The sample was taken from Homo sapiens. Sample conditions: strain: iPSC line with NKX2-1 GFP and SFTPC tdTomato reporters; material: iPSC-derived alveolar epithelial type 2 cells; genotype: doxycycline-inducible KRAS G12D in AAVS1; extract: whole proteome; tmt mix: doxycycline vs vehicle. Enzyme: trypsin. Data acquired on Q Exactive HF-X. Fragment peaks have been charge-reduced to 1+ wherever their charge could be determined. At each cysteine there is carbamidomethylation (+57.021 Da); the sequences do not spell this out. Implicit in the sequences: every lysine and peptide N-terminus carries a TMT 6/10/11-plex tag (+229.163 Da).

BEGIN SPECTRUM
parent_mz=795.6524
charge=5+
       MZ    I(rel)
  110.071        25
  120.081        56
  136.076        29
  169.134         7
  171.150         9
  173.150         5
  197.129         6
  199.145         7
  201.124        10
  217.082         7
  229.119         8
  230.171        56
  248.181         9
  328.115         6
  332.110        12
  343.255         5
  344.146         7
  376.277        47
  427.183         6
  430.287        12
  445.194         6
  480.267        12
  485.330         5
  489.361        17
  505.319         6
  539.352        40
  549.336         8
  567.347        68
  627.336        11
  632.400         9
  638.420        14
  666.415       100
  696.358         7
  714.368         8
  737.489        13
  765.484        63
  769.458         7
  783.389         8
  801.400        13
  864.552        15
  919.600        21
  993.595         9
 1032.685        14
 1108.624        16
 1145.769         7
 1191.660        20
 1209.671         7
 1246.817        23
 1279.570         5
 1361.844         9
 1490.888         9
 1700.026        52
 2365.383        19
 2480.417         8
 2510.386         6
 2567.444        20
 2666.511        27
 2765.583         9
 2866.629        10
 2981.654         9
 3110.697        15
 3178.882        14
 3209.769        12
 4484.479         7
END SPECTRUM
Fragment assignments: y1 at 376.28 | y2 at 505.32 | y4 at 919.60 | y5 at 1032.69 | y6 at 1145.77 | y7 at 1246.82 | y8 at 1361.84 | y9 at 1490.89 | y14 at 2365.38 | y15 at 2480.42 | y16 at 2567.44 | y17 at 2666.51 | y18 at 2765.58 | y19 at 2866.63 | y20 at 2981.65 | y21 at 3110.70 | y22 at 3209.77 | b1 at 343.26 | b2 at 430.29 | b3 at 567.35 | b4 at 666.42 | b5 at 765.48 | b6 at 864.55 | b7 at 993.60 | b8 at 1108.62 | b9 at 1209.67 | b3-H2O at 549.34 | b9-H2O at 1191.66 | a3 at 539.35 | a4 at 638.42 | a5 at 737.49 | internal VV-CO at 171.15 | internal VV at 199.15 | internal TV at 201.12 | internal DT at 217.08 | internal VE at 229.12 | internal VED at 344.15 | internal VEDT at 445.19 | Imm-H at 110.07 | Imm-F at 120.08 | intact tag at 230.17
Candidate peptides:
- ISHVVVEDTVVSDKCFPLEDTLLGKEK [99%]
Mods: only the fixed ones
Monoisotopic mass: 3973.2257 Da
Source protein: Wings apart-like protein homolog (WAPL, Q7Z5K2)
Taxon: Homo sapiens
Measured neutral mass: 3973.226 Da